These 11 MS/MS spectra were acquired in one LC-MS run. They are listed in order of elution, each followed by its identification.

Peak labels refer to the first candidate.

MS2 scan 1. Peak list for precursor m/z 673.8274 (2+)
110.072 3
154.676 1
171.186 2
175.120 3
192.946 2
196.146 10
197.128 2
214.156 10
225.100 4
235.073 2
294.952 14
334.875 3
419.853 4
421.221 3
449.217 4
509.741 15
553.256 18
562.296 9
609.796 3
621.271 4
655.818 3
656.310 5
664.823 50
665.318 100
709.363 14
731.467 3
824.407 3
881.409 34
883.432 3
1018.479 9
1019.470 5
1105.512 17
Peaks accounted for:
175.120  y1 +R
562.296  y5
709.363  y6 +F
881.409  y8 +GN[Deamidated]
1018.479  y9 +H
509.741  y9 2+
1105.512  y10 +S
553.256  y10 2+
609.796  y11 2+ +I
449.217  b4-NH3
621.271  b6-NH3
214.156  a2
664.823  parent-H2O 2+
665.318  parent-NH3 2+
225.100  int SH
110.072  imm(H)
Matches:
1. QISHGN[Deamidated]FSTQAR | very strong

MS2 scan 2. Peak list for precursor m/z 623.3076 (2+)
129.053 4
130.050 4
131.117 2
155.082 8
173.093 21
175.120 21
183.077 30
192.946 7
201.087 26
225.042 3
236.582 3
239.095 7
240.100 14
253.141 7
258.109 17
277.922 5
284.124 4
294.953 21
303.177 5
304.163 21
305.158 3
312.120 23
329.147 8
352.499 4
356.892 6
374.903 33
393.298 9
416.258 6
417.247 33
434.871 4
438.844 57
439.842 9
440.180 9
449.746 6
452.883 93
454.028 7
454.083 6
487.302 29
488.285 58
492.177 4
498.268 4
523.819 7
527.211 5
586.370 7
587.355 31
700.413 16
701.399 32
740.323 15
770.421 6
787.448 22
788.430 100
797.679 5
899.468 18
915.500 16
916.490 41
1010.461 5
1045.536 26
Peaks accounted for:
175.120  y1 +R
304.163  y2 +Q[Deamidated]
417.247  y3 +L
488.285  y4 +A
587.355  y5 +V
701.399  y6 +N
788.430  y7 +S
916.490  y8 +Q
1045.536  y9 +E
201.087  b2 +EA
770.421  y7-H2O
899.468  y8-NH3
449.746  y8-H2O 2+
183.077  b2-H2O
312.120  b3-H2O
440.180  b4-H2O
527.211  b5-H2O
740.323  b7-H2O
173.093  a2
240.100  int EQ-H2O
258.109  int EQ
329.147  int AEQ
Matches:
1. EAEQSNVALQ[Deamidated]R | strong

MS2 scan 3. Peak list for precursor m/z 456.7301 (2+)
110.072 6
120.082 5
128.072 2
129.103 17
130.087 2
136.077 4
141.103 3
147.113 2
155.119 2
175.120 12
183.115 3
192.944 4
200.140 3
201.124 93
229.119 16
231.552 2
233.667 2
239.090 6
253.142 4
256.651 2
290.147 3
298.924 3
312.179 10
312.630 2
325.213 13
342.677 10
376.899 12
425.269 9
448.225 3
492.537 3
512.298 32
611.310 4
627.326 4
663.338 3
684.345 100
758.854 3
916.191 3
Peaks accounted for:
175.120  y1 +R
312.179  y2 +H
425.269  y3 +L
512.298  y4 +S
256.651  y4 2+
627.326  y5 +D
684.345  y6 +G
342.677  y6 2+
229.119  b2 +N[Deamidated]L
201.124  a2
110.072  imm(H)
Matches:
1. N[Deamidated]LGDSLHR | very strong

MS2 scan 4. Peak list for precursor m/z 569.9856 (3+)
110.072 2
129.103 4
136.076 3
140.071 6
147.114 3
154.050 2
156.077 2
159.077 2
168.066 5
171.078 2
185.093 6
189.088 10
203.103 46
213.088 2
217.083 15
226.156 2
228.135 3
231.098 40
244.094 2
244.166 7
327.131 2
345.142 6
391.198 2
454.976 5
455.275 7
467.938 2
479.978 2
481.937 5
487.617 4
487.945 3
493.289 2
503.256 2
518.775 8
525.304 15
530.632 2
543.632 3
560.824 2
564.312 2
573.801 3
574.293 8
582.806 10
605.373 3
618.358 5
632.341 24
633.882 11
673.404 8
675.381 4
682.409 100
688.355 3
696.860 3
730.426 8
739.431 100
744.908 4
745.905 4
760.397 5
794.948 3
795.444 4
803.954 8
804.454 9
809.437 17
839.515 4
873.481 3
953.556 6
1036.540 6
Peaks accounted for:
147.114  y1 +K
244.166  y2 +P
525.304  y5 +PPS
605.373  y11 2+
633.882  y12 2+ +G
682.409  y13 2+ +P
455.275  y13 3+
739.431  y14 2+ +N
493.289  y14 3+
803.954  y15 2+ +E
231.098  b2 +TE
345.142  b3 +N
129.103  y1-H2O
226.156  y2-H2O
673.404  y13-H2O 2+
730.426  y14-H2O 2+
794.948  y15-H2O 2+
795.444  y15-NH3 2+
213.088  b2-H2O
327.131  b3-H2O
632.341  b12-NH3 2+
203.103  a2
564.312  parent-NH3 3+
185.093  int PS
244.094  int EN
804.454  y15 2+ 13C
Matches:
1. TENPGSIRISKPPSPK | very strong

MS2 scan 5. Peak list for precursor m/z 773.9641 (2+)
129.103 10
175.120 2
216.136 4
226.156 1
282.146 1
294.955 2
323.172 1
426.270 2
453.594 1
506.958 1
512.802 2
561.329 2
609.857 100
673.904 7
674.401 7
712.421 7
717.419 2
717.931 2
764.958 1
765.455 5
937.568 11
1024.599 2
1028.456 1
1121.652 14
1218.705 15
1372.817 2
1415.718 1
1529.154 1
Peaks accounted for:
175.120  y1 +R
712.421  y6
937.568  y8 +PK
1024.599  y9 +S
512.802  y9 2+
1121.652  y10 +P
561.329  y10 2+
1218.705  y11 +P
609.857  y11 2+
673.904  y12 2+ +K
717.419  y13 2+ +S
426.270  b4
1372.817  b13
764.958  parent-H2O 2+
765.455  parent-NH3 2+
216.136  int SK
226.156  int KP
282.146  int PPS
674.401  y12 2+ 13C
Matches:
1. ISKPPSPKPMPVIR | very strong

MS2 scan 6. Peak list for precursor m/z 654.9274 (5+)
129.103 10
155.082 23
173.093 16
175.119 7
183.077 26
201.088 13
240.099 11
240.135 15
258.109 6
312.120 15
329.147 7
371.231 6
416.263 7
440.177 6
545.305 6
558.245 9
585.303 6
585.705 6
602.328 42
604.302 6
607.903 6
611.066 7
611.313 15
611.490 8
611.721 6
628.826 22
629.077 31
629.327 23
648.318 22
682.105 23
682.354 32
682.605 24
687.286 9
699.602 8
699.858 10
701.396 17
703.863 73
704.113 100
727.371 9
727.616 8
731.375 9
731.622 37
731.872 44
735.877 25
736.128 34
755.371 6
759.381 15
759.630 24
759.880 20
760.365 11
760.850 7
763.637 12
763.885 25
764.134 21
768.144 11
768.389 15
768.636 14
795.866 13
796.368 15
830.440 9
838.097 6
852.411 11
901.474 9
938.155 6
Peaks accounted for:
175.119  y1 +R
416.263  y3 +LQ
545.305  y4 +E
602.328  y5 +G
701.396  y6 +V
830.440  y7 +E
901.474  y8 +A
838.097  y21 3+
938.155  y24 3+ +SNV
201.088  b2 +EA
585.303  y5-NH3
183.077  b2-H2O
312.120  b3-H2O
440.177  b4-H2O
173.093  a2
Matches:
1. EAEQSNVALQREEDRVEQKEAEVGELQR selected as M+1 | strong

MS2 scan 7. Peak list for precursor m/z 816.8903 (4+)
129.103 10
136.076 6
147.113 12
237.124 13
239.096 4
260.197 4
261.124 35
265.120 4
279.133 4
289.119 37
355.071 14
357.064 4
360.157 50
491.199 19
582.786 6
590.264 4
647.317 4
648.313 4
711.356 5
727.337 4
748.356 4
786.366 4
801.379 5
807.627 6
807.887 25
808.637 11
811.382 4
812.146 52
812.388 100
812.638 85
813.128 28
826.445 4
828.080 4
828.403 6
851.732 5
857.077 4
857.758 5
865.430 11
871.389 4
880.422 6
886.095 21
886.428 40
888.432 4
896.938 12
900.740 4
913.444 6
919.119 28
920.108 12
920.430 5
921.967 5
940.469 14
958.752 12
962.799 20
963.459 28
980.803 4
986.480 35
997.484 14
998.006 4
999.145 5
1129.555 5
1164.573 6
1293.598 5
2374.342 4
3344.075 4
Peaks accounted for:
147.113  y1 +K
260.197  y2 +I
940.469  y8
1164.573  y10 +SH
582.786  y10 2+
1293.598  y11 +E
647.317  y11 2+
896.938  y16 2+
1129.555  y21 2+
828.080  y23 3+ +HS
857.077  y24 3+ +S
886.095  y25 3+ +S
919.119  y26 3+ +V
962.799  y27 3+ +M
986.480  b19 2+
129.103  y1-H2O
888.432  y16-NH3 2+
871.389  b17-H2O 2+
812.388  parent-H2O 4+
812.638  parent-NH3 4+
136.076  imm(Y)
886.428  y25 3+ 13C
Matches:
1. [Carbamyl]-TYAMVSSHSAGHSLASELVESHDGHEEIIK | strong

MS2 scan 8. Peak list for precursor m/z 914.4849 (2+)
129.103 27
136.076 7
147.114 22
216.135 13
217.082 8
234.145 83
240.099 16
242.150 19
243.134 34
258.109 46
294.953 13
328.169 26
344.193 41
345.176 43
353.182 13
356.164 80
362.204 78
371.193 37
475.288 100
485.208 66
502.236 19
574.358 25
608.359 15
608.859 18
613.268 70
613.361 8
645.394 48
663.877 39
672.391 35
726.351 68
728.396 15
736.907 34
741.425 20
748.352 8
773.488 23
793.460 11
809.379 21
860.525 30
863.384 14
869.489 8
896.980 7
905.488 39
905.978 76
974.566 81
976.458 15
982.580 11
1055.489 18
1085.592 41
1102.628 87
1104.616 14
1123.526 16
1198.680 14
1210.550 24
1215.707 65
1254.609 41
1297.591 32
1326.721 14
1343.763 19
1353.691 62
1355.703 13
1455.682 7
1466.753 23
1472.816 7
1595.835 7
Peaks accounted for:
147.114  y1 +K
234.145  y2 +S
362.204  y3 +Q
475.288  y4 +I
574.358  y5 +V
645.394  y6 +A
773.488  y7 +K
860.525  y8 +S
974.566  y9 +N
1102.628  y10 +Q
1215.707  y11 +L
608.359  y11 2+
1343.763  y12 +Q
672.391  y12 2+
1472.816  y13 +E
736.907  y13 2+
793.460  y14 2+ +I
356.164  b3 +[Gln->pyro-Glu]-QMI
485.208  b4 +E
613.268  b5 +Q
726.351  b6 +L
1055.489  b9 +QNS
1254.609  b11 +KA
1353.691  b12 +V
1466.753  b13 +I
129.103  y1-H2O
216.135  y2-H2O
344.193  y3-H2O
345.176  y3-NH3
1085.592  y10-NH3
1198.680  y11-NH3
1326.721  y12-NH3
663.877  y12-NH3 2+
728.396  y13-NH3 2+
328.169  a3
905.488  parent-H2O 2+
905.978  parent-NH3 2+
240.099  int EQ-H2O
242.150  int QL
243.134  int IE
258.109  int EQ
353.182  int IEQ-H2O
371.193  int IEQ
502.236  int MIEQ
608.859  y11 2+ 13C
Matches:
1. [Gln->pyro-Glu]-QMIEQLQNSKAVIQSK | very strong

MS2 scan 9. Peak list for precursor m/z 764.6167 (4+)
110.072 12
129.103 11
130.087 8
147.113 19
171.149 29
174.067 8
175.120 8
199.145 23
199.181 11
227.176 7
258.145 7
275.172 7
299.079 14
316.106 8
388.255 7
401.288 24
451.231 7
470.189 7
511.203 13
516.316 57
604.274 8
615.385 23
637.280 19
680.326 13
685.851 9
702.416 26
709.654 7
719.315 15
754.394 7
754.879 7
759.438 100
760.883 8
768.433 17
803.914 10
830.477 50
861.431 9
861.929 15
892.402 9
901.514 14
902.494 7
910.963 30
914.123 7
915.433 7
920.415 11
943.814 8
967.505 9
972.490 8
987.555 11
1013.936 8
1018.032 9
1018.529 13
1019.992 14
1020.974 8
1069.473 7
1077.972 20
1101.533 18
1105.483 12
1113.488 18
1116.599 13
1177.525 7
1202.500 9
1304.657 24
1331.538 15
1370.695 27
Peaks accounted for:
175.120  y1 +R
401.288  y3 +IL
516.316  y4 +D
615.385  y5 +V
702.416  y6 +S
759.438  y7 +G
830.477  y8 +A
901.514  y9 +A
1370.695  y13
685.851  y13 2+
803.914  y15 2+ +VH
861.431  y16 2+ +D
910.963  y17 2+ +V
967.505  y18 2+ +L
1018.032  y19 2+ +T
511.203  b8 2+
1013.936  b17 2+
1077.972  b18 2+ +Q
1113.488  b19 2+ +A
1177.525  b21 2+ +AG
199.181  int IL-CO
227.176  int IL
451.231  int VDVH
470.189  int PEDQ
110.072  imm(H)
861.929  y16 2+ 13C
1018.529  y19 2+ 13C
Matches:
1. MN[Deamidated]GTRNWC[Carbamidomethyl]TLVDVHPEDQAAGSVDILR | strong
2. MNGTRN[Deamidated]WC[Carbamidomethyl]TLVDVHPEDQAAGSVDILR | very weak
The site of the modification is ambiguous.

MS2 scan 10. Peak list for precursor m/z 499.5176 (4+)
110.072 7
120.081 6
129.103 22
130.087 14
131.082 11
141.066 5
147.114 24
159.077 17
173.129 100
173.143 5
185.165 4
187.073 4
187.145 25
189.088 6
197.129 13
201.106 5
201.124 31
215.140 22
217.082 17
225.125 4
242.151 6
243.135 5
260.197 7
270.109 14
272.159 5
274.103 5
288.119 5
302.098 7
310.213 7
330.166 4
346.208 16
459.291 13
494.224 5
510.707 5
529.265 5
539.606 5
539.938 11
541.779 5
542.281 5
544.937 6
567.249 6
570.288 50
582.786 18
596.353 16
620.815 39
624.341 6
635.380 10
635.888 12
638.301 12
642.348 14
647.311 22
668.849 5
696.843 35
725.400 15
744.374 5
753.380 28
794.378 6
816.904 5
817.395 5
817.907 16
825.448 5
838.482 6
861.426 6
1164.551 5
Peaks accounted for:
147.114  y1 +K
346.208  y3 +AQ
459.291  y4 +I
596.353  y5 +H
725.400  y6 +E
838.482  y7 +L
541.779  y9 2+ +DE
570.288  y10 2+ +G
620.815  y11 2+ +T
215.140  b2 +LT
642.348  b6
129.103  y1-H2O
130.087  y1-NH3
668.849  y12-NH3 2+
197.129  b2-H2O
310.213  b3-H2O
624.341  b6-H2O
816.904  b15-NH3 2+
187.145  a2
272.159  int LTG
274.103  int TGD
302.098  int GDE
110.072  imm(H)
542.281  y9 2+ 13C
Matches:
1. LTLQGELTGDELEHIAQK | very strong

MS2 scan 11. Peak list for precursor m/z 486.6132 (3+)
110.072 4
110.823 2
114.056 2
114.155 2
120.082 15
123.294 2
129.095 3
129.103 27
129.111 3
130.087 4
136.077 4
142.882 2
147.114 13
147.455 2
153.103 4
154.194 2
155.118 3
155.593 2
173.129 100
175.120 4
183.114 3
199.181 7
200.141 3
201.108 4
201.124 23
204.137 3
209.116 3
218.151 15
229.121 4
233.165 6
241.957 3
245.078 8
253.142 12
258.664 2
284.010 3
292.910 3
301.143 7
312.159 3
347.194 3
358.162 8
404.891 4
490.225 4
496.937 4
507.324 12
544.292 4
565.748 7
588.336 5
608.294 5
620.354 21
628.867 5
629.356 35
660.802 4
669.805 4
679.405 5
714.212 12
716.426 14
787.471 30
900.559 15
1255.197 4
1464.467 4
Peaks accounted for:
147.114  y1 +K
218.151  y2 +A
347.194  y3 +E
588.336  y5 +LQ
716.426  y6 +K
787.471  y7 +A
900.559  y8 +L
507.324  y9 2+ +L
629.356  y11 2+ +Q[Deamidated]D
201.124  b2 +TV
129.103  y1-H2O
130.087  y1-NH3
200.141  y2-H2O
229.121  y4-H2O 2+
620.354  y11-H2O 2+
183.114  b2-H2O
312.159  b3-H2O
173.129  a2
245.078  int Q[Deamidated]D
358.162  int Q[Deamidated]DL
Matches:
1. TVQ[Deamidated]DLLAKLQEAK | very strong

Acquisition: Sampled organism(s): Homo sapiens. The proteins underwent trypsin digestion. Ions fragmented via HCD.